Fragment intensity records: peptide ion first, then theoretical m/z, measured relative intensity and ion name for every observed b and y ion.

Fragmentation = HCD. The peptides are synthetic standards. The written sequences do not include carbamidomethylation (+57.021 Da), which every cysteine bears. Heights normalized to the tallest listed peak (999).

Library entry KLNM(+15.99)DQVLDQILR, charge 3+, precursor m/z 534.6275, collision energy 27
175.119	94	y1+
201.147	2	y3++
242.186	29	b2+
252.136	12	b4++
265.176	25	y4++
288.203	155	y2+
309.649	53	b5++
322.690	38	y5++
356.229	20	b3+
373.679	230	b6++
379.232	130	y6++
401.287	194	y3+
423.213	94	b7++
428.766	15	y7++
479.755	19	b8++
492.795	1	y8++
503.265	34	b4+
529.346	354	y4+
537.268	19	b9++
601.298	13	b10++
618.292	87	b5+
644.373	999	y5+
657.840	8	b11++
680.848	3	y11++
746.350	515	b6+
757.457	656	y6+
845.419	462	b7+
856.525	86	y7+
958.503	37	b8+
984.584	2	y8+
1073.530	16	b9+
1201.588	15	b10+
1314.672	2	b11+

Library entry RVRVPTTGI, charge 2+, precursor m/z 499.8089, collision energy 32
132.102	409	y1+
189.123	999	y2+
256.177	156	b2+
290.171	466	y3+
355.227	276	b6++
405.751	351	b7++
412.278	191	b3+
421.758	173	y8++
434.262	507	b8++
488.271	644	y5+
511.346	260	b4+
587.340	197	y6+
743.441	183	y7+
842.509	410	y8+

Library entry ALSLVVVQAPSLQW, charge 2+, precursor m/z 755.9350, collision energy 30
185.128	238	b2+
205.097	833	y1+
272.160	398	b3+
333.156	639	y2+
385.245	477	b4+
446.240	86	y3+
484.313	854	b5+
533.272	16	y4+
583.381	514	b6+
630.325	999	y5+
682.450	174	b7+
701.362	492	y6+
810.508	93	b8+
829.420	81	y7+
881.545	251	b9+
928.489	78	y8+
978.598	7	b10+
1027.557	26	y9+
1065.630	21	b11+
1126.625	10	y10+
1178.714	15	b12+
1306.773	13	b13+

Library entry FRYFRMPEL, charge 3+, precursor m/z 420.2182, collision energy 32
132.102	643	y1+
304.177	72	b2+
385.708	999	b5++
451.229	260	b6++
467.240	50	b3+
499.755	59	b7++
564.276	308	b8++
614.309	53	b4+

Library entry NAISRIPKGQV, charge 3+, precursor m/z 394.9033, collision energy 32
118.086	283	y1+
186.087	527	b2+
246.145	57	y2+
271.656	23	b5++
299.171	44	b3+
303.166	35	y3+
399.253	24	y7++
431.261	154	y4+
440.772	126	b8++
442.769	999	y8++
499.311	469	y9++
528.314	478	y5+
534.830	214	y10++
542.305	36	b5+
641.398	71	y6+
884.531	163	y8+

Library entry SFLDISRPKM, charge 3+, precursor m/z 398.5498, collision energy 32
150.058	141	y1+
235.108	147	b2+
366.215	102	y6++
375.206	153	y3+
423.729	129	y7++
480.271	108	y8++
531.307	73	y4+
618.339	769	y5+
731.423	632	y6+
846.450	999	y7+

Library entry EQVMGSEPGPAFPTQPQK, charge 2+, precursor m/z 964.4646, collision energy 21
147.113	20	y1+
258.108	78	b2+
357.177	126	b3+
372.224	341	y3+
488.217	55	b4+
500.283	33	y4+
545.239	55	b5+
584.311	60	y11++
632.271	53	b6+
648.833	18	y12++
698.383	429	y6+
761.313	284	b7+
786.380	85	y15++
835.914	85	y16++
845.452	95	y7+
858.366	9	b8+
915.388	27	b9+
1013.541	65	y9+
1070.563	37	y10+
1083.478	55	b11+
1167.616	999	y11+
1230.546	161	b12+
1296.658	80	y12+
1383.690	51	y13+
1440.712	125	y14+
1556.705	75	b15+
1571.752	63	y15+
1670.821	27	y16+